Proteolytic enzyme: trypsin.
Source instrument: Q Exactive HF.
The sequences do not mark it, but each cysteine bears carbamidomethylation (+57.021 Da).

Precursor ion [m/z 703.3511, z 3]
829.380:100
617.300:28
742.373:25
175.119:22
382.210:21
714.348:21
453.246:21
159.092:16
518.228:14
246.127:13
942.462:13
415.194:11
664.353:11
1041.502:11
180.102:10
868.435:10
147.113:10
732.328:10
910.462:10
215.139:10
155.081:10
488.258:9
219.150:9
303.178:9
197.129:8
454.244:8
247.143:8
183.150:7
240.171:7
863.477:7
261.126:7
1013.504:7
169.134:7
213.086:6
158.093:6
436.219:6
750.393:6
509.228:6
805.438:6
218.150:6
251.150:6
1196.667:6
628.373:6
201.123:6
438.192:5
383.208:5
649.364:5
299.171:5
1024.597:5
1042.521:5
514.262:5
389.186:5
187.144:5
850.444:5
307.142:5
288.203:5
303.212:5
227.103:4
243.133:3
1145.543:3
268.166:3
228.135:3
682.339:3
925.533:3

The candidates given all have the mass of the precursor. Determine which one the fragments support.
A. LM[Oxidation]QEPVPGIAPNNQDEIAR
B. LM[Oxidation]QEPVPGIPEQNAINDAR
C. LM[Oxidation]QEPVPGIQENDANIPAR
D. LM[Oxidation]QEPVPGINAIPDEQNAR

D

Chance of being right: 0.99
Identified fragments: 155.081: int PG, 158.093: y1-NH3+, 175.119: y1+, 197.129: b2-CH4SO+, 213.086: int PD, 227.103: int EP, 228.135: int IN, 261.126: b2+, 268.166: int PGI, 299.171: int INA, 382.210: int PGIN, 389.186: b3+, 415.194: y7++, 453.246: int PGINA, 488.258: y4+, 518.228: b4+, 617.300: y5+, 714.348: b6+, 732.328: y6+, 829.380: y7+, 942.462: y8+, 1013.504: y9+